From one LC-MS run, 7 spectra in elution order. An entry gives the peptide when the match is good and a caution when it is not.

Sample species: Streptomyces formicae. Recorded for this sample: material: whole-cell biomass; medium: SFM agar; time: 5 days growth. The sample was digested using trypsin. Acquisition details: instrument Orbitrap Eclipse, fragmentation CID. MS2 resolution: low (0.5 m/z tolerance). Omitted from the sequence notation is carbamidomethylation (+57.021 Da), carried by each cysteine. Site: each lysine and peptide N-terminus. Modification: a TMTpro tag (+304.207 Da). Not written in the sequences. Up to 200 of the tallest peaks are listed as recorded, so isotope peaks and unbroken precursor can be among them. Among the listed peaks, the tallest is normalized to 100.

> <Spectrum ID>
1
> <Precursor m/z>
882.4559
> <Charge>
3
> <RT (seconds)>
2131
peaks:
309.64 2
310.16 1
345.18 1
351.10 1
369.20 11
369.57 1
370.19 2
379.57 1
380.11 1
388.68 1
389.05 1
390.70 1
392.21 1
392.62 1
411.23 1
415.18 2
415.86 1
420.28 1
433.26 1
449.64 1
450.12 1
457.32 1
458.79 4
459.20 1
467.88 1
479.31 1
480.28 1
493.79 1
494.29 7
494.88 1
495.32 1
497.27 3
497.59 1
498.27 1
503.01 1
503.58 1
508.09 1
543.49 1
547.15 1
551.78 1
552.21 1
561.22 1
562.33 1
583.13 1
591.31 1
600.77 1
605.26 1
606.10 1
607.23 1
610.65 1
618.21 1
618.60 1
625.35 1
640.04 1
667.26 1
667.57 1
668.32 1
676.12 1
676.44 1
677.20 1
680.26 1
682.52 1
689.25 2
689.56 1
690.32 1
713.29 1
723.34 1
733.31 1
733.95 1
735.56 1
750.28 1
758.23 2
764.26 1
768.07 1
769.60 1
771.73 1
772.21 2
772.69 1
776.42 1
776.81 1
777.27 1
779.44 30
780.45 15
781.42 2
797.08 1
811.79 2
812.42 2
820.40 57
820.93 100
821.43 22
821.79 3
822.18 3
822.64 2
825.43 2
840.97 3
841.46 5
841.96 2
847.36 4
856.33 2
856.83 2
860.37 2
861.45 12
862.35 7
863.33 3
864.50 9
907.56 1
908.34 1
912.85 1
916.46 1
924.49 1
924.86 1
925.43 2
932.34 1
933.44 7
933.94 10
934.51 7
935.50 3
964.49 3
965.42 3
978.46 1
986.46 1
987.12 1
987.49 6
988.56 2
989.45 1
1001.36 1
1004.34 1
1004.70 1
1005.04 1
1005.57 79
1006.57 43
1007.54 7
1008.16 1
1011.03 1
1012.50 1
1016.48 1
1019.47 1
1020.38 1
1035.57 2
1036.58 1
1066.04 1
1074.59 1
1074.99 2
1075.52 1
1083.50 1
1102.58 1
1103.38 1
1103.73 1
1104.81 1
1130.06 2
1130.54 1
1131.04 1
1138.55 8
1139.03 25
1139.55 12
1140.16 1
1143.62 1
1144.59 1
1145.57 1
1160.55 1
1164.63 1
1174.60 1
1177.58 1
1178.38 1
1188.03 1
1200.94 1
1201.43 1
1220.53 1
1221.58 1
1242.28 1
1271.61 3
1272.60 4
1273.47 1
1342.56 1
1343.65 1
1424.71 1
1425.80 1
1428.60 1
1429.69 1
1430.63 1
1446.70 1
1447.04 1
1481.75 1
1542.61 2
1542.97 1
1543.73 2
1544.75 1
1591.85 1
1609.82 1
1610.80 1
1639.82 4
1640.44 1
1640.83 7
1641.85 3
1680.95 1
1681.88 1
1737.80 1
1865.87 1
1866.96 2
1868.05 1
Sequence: unidentified

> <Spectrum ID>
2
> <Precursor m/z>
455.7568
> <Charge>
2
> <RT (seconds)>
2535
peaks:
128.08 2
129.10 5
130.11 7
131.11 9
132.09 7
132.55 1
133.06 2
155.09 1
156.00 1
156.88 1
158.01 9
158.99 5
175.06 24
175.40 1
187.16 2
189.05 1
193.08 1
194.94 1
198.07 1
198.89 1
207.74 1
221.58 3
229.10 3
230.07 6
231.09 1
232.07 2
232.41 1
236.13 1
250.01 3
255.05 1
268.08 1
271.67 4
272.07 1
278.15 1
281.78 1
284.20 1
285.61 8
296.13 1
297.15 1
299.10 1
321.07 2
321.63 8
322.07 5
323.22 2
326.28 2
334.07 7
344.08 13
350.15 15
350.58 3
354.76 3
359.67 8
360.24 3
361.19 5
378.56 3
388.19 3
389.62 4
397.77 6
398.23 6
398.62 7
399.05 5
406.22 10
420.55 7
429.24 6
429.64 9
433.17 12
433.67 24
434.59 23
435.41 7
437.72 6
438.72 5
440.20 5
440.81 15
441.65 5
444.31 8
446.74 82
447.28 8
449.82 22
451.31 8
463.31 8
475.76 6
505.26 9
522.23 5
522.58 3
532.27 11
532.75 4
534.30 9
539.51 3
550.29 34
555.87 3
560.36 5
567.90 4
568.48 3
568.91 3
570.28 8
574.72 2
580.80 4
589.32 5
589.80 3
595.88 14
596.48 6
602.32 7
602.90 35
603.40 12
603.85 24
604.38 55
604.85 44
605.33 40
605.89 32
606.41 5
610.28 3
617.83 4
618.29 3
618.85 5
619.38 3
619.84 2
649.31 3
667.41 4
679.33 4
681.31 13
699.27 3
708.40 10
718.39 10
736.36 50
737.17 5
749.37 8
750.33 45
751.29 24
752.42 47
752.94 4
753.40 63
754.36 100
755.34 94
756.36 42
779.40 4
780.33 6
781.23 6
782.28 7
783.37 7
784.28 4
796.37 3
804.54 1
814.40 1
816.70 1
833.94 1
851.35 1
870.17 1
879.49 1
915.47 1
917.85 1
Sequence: unassigned

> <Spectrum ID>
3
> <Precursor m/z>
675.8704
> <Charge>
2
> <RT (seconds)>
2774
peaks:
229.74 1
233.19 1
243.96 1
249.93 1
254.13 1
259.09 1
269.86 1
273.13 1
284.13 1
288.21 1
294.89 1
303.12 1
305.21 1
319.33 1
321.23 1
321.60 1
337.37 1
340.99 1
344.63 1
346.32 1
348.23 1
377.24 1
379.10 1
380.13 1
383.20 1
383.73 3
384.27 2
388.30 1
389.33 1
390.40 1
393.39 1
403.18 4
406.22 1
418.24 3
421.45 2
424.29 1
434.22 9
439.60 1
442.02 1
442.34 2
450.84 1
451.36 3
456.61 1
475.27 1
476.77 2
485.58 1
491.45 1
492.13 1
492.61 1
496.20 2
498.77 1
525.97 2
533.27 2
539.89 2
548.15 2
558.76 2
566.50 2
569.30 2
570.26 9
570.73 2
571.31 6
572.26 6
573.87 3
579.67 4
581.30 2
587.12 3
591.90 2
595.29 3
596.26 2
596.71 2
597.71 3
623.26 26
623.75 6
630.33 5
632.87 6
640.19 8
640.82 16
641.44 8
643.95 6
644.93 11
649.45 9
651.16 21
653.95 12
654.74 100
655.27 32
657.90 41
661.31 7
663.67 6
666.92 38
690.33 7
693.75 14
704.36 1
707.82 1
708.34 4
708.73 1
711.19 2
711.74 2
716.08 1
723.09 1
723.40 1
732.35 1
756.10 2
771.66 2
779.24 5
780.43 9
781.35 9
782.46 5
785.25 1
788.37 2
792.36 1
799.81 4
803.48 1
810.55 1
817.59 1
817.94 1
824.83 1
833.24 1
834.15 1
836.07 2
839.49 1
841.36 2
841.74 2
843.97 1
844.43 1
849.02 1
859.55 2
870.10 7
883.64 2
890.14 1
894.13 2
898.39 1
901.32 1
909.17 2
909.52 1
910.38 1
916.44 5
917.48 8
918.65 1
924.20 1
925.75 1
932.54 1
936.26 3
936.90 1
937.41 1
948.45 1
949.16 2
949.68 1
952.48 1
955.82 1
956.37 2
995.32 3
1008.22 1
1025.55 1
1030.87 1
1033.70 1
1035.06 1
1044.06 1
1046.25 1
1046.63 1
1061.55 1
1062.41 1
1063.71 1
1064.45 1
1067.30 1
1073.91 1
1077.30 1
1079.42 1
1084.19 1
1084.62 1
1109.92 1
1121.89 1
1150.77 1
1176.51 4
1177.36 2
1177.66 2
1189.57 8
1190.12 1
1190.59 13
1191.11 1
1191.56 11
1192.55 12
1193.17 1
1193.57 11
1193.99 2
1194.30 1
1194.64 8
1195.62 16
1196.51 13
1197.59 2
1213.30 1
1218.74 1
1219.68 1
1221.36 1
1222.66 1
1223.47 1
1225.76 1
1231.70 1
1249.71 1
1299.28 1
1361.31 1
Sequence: not identified

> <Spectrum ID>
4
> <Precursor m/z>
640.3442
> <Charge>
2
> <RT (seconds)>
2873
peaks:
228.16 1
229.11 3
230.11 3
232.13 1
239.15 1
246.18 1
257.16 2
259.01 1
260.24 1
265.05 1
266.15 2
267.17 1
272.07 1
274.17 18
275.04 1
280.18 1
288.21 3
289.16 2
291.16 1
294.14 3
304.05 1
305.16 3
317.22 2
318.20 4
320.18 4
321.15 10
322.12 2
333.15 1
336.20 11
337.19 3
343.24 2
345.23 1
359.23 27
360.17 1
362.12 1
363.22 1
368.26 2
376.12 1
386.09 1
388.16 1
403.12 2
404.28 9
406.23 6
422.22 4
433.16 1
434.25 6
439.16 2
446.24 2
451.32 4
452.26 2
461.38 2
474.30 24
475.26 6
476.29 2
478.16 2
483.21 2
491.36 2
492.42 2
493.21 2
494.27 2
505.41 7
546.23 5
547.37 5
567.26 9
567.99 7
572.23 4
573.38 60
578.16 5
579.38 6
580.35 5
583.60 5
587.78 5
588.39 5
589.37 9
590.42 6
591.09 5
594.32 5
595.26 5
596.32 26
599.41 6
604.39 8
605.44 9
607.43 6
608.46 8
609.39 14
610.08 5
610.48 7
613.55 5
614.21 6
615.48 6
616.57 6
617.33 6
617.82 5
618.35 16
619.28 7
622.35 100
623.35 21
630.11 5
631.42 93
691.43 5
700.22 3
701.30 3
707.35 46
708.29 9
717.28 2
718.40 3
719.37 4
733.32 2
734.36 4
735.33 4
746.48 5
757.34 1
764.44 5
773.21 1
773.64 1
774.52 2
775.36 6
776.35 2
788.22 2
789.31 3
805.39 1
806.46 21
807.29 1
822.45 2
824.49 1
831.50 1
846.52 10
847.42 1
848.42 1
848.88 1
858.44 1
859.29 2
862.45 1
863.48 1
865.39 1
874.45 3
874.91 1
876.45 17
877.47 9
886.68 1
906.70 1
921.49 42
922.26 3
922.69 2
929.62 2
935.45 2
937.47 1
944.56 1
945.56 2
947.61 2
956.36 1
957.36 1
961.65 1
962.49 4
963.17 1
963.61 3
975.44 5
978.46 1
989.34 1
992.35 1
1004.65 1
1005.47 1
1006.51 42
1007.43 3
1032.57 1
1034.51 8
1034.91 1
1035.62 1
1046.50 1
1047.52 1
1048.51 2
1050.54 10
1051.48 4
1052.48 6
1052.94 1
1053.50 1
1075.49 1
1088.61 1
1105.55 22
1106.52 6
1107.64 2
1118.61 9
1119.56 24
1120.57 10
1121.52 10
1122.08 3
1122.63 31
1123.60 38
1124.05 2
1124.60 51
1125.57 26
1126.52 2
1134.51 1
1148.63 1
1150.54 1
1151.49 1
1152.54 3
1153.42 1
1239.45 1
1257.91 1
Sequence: VTGEDDIAR (99%)
Modified residues: only the fixed ones; Chemical formula: C47[13C]7H91N13[15N]2O20; Cleavages seen: 8 of 8; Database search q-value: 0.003; Order not shown by the fragments: none
Fragment ions: 359.23 (y3), 360.17 (y3 M+1), 404.28 (b1), 474.30 (y4), 475.26 (y4 M+1), 505.41 (b2), 589.37 (y5), 631.42 (prec-H2O++), 691.43 (b4), 718.40 (y6), 775.36 (y7), 776.35 (y7 M+1), 806.46 (b5), 807.29 (b5 M+1), 876.45 (y8), 877.47 (y8 M+1), 921.49 (b6), 1034.51 (b7), 1105.55 (b8), 1106.52 (b8 M+1)

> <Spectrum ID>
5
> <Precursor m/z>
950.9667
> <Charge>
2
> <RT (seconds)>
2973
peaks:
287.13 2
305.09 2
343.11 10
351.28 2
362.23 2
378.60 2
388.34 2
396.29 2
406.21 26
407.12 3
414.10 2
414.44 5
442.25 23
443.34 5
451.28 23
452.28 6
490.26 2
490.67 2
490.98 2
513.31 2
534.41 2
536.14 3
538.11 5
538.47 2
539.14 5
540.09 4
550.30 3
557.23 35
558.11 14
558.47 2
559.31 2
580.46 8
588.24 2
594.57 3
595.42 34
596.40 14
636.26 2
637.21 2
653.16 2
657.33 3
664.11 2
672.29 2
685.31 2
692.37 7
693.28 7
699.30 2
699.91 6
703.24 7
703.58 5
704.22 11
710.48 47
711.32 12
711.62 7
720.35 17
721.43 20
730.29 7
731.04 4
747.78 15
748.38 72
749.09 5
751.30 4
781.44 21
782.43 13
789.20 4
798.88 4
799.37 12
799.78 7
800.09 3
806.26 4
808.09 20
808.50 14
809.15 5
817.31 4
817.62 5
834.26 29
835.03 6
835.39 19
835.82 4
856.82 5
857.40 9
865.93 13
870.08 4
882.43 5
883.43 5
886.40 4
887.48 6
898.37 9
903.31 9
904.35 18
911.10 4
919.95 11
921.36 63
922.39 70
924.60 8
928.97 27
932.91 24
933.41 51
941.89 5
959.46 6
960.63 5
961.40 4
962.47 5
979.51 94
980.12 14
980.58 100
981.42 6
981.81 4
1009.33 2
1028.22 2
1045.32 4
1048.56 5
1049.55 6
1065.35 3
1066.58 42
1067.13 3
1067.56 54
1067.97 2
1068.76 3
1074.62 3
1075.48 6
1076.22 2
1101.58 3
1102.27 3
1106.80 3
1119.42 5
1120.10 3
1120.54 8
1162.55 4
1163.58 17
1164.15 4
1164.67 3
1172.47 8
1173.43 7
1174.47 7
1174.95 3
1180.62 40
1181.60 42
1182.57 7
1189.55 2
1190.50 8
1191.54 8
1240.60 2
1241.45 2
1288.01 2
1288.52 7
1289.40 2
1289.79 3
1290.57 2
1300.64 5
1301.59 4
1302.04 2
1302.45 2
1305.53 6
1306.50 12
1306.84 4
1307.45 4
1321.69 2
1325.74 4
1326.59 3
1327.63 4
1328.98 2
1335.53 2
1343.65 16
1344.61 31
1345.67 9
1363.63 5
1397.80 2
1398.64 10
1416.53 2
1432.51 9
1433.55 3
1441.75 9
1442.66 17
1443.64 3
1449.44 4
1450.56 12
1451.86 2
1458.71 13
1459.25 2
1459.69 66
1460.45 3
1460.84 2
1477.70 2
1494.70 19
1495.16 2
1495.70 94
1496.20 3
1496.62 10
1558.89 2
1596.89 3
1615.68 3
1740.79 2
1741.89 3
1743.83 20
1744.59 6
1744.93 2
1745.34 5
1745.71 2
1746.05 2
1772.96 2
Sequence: not identified

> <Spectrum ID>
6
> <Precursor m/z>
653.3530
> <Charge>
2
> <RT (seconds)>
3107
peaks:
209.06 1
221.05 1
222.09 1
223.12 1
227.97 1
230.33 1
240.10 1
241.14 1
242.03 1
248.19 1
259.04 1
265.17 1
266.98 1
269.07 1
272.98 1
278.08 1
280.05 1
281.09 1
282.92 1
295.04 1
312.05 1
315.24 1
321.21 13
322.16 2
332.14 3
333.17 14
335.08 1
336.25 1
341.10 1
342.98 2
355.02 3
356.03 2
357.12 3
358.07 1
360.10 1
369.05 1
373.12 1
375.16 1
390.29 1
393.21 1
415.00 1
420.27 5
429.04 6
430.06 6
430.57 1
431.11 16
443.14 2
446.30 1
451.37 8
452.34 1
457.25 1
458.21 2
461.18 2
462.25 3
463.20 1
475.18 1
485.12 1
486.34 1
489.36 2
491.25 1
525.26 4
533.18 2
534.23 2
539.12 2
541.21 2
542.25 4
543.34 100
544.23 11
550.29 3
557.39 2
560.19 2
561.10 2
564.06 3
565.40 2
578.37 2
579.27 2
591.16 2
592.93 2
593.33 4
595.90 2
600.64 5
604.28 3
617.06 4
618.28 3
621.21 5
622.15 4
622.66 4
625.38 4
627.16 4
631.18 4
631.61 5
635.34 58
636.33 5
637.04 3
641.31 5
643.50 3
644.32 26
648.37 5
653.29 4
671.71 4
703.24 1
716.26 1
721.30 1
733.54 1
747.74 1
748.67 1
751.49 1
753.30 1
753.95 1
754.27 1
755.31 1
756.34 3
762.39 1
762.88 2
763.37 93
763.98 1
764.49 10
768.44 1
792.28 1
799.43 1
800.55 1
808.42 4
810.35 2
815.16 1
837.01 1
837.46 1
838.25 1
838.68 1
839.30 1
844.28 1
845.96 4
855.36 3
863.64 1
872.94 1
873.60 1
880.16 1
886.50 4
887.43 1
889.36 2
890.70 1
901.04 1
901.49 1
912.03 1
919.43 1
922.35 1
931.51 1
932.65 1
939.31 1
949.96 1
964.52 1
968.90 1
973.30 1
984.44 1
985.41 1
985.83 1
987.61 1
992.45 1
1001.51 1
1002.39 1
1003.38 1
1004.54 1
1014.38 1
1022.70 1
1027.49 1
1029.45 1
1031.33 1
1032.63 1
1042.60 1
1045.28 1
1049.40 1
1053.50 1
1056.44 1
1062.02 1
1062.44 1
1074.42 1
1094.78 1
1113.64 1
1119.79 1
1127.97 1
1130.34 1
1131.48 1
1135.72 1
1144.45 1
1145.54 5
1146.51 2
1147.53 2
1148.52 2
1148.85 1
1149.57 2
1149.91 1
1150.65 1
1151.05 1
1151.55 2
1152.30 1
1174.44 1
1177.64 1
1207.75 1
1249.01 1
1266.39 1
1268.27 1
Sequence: DLDDPATVR (40%)
Fragment ions: 420.27 (b1), 525.26 (y5-H2O), 543.34 (y5), 544.23 (y5 M+1), 641.31 (y6-NH3), 644.32 (prec-H2O++), 648.37 (b3), 756.34 (y7-NH3), 763.37 (b4), 886.50 (y8), 887.43 (y8 M+1)

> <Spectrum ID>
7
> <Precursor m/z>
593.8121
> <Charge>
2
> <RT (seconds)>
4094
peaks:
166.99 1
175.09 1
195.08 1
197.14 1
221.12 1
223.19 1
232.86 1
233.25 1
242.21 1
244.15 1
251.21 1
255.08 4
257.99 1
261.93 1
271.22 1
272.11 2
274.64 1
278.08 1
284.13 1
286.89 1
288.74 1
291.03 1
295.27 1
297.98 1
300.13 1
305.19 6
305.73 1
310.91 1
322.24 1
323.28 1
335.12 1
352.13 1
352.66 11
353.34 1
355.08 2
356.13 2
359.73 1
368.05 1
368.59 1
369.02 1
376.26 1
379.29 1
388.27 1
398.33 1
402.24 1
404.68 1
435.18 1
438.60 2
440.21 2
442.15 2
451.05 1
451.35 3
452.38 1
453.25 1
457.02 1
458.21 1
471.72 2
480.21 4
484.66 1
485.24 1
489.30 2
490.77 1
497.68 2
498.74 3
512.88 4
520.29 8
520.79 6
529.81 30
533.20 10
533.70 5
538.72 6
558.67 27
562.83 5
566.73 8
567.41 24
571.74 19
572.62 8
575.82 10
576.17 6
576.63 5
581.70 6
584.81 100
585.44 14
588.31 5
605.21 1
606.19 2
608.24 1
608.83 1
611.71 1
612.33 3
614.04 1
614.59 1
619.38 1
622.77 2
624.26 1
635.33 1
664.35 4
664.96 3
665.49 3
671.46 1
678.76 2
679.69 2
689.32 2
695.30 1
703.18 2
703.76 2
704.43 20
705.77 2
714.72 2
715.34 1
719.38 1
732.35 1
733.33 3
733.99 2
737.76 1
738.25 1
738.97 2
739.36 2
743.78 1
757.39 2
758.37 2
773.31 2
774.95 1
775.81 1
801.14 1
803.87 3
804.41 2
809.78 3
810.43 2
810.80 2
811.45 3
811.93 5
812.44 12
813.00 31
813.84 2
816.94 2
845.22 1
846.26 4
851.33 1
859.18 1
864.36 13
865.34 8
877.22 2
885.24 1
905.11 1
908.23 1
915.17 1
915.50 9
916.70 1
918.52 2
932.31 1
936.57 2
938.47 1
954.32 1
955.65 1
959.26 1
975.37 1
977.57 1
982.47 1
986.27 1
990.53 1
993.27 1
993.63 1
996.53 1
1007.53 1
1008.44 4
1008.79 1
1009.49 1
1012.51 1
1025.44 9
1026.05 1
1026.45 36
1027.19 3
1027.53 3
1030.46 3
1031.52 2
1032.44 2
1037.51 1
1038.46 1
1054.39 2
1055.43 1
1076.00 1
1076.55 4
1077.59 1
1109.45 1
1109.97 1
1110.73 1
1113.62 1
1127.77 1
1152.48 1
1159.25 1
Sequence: none found